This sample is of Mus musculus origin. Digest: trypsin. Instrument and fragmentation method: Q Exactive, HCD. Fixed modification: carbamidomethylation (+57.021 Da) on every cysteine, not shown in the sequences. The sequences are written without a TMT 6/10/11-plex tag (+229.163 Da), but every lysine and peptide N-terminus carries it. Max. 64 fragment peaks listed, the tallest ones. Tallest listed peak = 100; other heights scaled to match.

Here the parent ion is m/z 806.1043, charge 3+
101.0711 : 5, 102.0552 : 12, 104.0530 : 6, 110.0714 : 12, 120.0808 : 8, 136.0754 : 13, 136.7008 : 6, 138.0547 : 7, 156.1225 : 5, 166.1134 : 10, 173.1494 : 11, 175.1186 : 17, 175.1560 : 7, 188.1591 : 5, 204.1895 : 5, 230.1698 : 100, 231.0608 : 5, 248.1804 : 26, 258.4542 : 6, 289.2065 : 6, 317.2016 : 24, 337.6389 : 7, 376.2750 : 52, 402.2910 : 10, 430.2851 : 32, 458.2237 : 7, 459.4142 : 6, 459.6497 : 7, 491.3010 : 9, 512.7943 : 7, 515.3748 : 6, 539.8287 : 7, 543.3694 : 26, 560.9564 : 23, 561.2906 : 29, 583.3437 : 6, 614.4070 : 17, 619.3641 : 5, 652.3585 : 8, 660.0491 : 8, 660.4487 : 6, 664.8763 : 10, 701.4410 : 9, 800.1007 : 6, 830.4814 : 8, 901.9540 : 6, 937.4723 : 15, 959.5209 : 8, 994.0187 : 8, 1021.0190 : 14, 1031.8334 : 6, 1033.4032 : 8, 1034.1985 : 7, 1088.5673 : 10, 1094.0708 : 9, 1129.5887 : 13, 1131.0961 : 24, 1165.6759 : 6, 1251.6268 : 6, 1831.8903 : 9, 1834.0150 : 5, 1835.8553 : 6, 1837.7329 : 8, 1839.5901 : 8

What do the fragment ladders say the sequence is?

Given a precursor m/z of 806.1043 and a charge of 3+, the neutral mass equals 2415.291 Da.

The y ladder begins at 19.018 (water plus a proton) and is read from the C-terminus:
y1 376.2750: +357.2572 = K(+229.16)
y2 491.3010: +115.0260 = D
y 1165.6759: +674.3749 = residues not identified by this step
Gap from the last y ion to MH+: 1250.62 = residues not identified by this step

b ions in order from the N-terminus, measured from a proton (1.007):
b1 317.2016: +316.1943 = S with the terminal +229.16
b2 430.2851: +113.0835 = L/I
b3 543.3694: +113.0843 = L/I
b4 614.4070: +71.0376 = A
b5 701.4410: +87.0340 = S
b6 830.4814: +129.0404 = E
b7 959.5209: +129.0395 = E
b8 1088.5673: +129.0464 = E
b9 1251.6268: +163.0595 = Y

Partial sequence: SLLASEEEY<674.3749>DK. Mass does not tell L from I, so L stands for either.

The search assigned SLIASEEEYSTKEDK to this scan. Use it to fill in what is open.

The gap of 674.3749 is STK[TMT6plex]E, calculated 674.380.
The peptide's calculated mass is 2415.299 Da.

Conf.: 0.99
Interpreted peaks: {"y1": 376.2750, "y2": 491.3010, "y5^2": 539.8287, "y6": 1165.6759, "y6^2": 583.3437, "y7^2": 664.8763, "y11^2": 901.9540, "y12^2": 937.4723, "y13^2": 994.0187, "b1": 317.2016, "b2": 430.2851, "b3": 543.3694, "b4": 614.4070, "b5": 701.4410, "b6": 830.4814, "b7": 959.5209, "b8": 1088.5673, "b9": 1251.6268, "b14^2": 1021.0190, "a1": 289.2065, "a2": 402.2910, "a3": 515.3748, "p-H2O^3": 800.1007, "imm(E)": 102.0552, "imm(Y)": 136.0754, "cleaved tag": 230.1698}